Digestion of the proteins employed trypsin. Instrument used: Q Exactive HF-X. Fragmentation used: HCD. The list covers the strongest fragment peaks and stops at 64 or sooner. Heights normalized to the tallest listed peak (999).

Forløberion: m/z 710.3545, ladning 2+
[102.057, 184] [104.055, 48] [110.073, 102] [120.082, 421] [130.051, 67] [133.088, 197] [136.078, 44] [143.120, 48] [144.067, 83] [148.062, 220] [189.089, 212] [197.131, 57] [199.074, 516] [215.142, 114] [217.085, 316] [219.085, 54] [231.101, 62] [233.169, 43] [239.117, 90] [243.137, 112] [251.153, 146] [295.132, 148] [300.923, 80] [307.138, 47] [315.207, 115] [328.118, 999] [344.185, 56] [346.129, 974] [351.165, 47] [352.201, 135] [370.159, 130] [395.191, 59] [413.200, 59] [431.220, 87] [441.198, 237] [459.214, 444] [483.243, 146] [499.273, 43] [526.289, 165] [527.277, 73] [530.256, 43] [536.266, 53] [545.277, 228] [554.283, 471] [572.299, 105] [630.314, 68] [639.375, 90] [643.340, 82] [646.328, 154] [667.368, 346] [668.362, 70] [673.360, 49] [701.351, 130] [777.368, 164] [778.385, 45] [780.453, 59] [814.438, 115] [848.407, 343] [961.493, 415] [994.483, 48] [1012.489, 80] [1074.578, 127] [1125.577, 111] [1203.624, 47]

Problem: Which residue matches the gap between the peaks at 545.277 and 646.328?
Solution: Delta = 101.051; match: threonine (T) (residue mass 101.048).

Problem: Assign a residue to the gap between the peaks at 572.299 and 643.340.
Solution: Between the peaks lies a gap of 71.041, matching alanine (A), for which the residue mass is 71.037.

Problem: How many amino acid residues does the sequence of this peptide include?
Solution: Its length is 12 residues.

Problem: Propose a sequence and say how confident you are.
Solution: DTEILAMTHLFE - 99%

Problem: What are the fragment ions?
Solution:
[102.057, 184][immonium E] [104.055, 48][immonium M] [110.073, 102][immonium H] [120.082, 421][immonium F] [130.051, 67][y1-H2O] [133.088, 197][?] [136.078, 44][?] [143.120, 48][?] [144.067, 83][?] [148.062, 220][y1] [189.089, 212][a2] [197.131, 57][?] [199.074, 516][b2-H2O] [215.142, 114][int EI-CO] [217.085, 316][b2] [219.085, 54][?] [231.101, 62][int TE] [233.169, 43][?] [239.117, 90][int TH] [243.137, 112][int EI] [251.153, 146][int HL] [295.132, 148][y2] [300.923, 80][?] [307.138, 47][?] [315.207, 115][?] [328.118, 999][b3-H2O] [344.185, 56][int TEI] [346.129, 974][b3] [351.165, 47][?] [352.201, 135][int THL] [370.159, 130][int MTH] [395.191, 59][?] [413.200, 59][?] [431.220, 87][a4] [441.198, 237][int AMTH] [459.214, 444][b4] [483.243, 146][int MTHL] [499.273, 43][int THLF] [526.289, 165][?] [527.277, 73][?] [530.256, 43][?] [536.266, 53][?] [545.277, 228][y4] [554.283, 471][?] [572.299, 105][b5] [630.314, 68][?] [639.375, 90][?] [643.340, 82][b6] [646.328, 154][y5] [667.368, 346][?] [668.362, 70][?] [673.360, 49][?] [701.351, 130][p-H2O++] [777.368, 164][y6] [778.385, 45][?] [780.453, 59][?] [814.438, 115][?] [848.407, 343][y7] [961.493, 415][y8] [994.483, 48][b9-H2O] [1012.489, 80][b9] [1074.578, 127][y9] [1125.577, 111][b10] [1203.624, 47][y10]

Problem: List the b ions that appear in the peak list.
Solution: b2, b3, b4, b5, b6, b9 and b10.

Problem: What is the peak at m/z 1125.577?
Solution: The ion observed at m/z 1125.577 is b10. It represents the first 10 residues (DTEILAMTHL), charge 1+.